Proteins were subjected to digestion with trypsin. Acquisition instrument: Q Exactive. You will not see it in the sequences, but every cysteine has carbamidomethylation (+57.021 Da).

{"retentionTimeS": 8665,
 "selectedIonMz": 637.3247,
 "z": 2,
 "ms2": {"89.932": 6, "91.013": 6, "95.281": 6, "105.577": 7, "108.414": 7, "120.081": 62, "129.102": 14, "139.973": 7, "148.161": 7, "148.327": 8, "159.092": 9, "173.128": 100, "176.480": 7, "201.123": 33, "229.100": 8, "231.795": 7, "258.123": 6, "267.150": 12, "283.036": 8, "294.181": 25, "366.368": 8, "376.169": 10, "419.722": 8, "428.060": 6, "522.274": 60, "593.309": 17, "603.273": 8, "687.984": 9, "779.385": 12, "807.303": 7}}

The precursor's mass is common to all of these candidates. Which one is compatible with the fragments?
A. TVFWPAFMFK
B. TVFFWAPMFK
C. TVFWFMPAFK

The answer is B. Number of matched b and y ions: 2 for A, 5 for B and 3 for C.

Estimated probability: 0.99
Fragment annotation: 294.18 (y2); 522.27 (y4); 593.31 (y5); 779.39 (y6); 201.12 (b2); 129.10 (y1-H2O); 173.13 (a2); 229.10 (internal PM); 258.12 (internal WA); 376.17 (internal PMF); 120.08 (imm(F)); 159.09 (imm(W))